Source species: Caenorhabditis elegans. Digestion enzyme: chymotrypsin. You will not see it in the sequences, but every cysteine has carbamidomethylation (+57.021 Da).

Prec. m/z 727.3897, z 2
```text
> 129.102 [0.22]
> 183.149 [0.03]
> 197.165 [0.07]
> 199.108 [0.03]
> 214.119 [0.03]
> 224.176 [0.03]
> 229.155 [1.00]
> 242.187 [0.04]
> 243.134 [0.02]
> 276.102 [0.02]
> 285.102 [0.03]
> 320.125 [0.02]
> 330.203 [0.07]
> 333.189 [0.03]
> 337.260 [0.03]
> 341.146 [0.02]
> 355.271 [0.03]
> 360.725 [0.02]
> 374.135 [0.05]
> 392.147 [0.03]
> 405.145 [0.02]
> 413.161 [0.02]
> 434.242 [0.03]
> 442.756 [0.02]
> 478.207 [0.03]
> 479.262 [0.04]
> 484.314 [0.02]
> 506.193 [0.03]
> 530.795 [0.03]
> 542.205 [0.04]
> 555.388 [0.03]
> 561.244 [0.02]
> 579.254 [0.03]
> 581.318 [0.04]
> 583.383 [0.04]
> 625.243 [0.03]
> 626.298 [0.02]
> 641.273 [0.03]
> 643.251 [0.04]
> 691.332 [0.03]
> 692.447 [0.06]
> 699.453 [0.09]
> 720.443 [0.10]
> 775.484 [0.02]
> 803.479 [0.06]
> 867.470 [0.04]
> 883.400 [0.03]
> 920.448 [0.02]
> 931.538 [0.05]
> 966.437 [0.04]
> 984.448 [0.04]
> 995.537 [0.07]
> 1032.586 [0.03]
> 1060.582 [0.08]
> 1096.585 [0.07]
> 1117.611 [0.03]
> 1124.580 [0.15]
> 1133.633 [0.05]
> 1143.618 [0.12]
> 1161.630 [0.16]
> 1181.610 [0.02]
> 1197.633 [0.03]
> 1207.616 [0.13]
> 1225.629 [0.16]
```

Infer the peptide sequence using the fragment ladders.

Since the precursor at m/z 727.3897 has charge 2+, its neutral mass is 1452.765 Da.

b series, N-terminal residue first, counted from a proton (1.007):
b2 242.187: +241.180 = a gap consistent with K + L/I
b3 355.271: +113.084 = L/I
b4 484.314: +129.043 = E
b5 583.383: +99.069 = V
b6 720.443: +137.060 = H
b7 867.470: +147.027 = M(+15.99)
b8 995.537: +128.067 = Q
b9 1124.580: +129.043 = E
b10 1225.629: +101.049 = T
Subtract the last b ion from the whole peptide (MH+, less water): 210.13 = a gap consistent with L/I + P

Putting the steps together: (241.180 Da)LEVHM[+15.9949]QET(210.13 Da). This is not a full sequence. L is written for L/I.

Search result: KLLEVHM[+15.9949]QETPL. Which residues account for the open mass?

KL accounts for the 241.180 gap (calc. 241.179).
PL accounts for the 210.13 gap (calc. 210.137).
Calculated mass 1452.765 Da; observed 1452.765 Da.

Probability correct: 99%
Identified fragments: int(TP) (199.108) | b2-H2O (224.176) | y2 (229.155) | b2 (242.187) | int(LE) (243.134) | int(M[+15.9949]Q) (276.102) | int(HM[+15.9949]) (285.102) | y3 (330.203) | b3-H2O (337.260) | b3 (355.271) | b6++ (360.725) | int(M[+15.9949]QE) (405.145) | int(HM[+15.9949]Q) (413.161) | b7++ (434.242) | int(LEVH) (479.262) | b4 (484.314) | int(M[+15.9949]QET) (506.193) | int(HM[+15.9949]QE) (542.205) | a5 (555.388) | b5 (583.383) | a6 (692.447) | b6 (720.443) | b7-CH4SO (803.479) | b7 (867.470) | b8-CH4SO (931.538) | b8 (995.537) | b9-CH4SO (1060.582) | a9 (1096.585) | b9 (1124.580) | b10-CH4SO (1161.630) | a10 (1197.633) | b10-H2O (1207.616) | b10 (1225.629)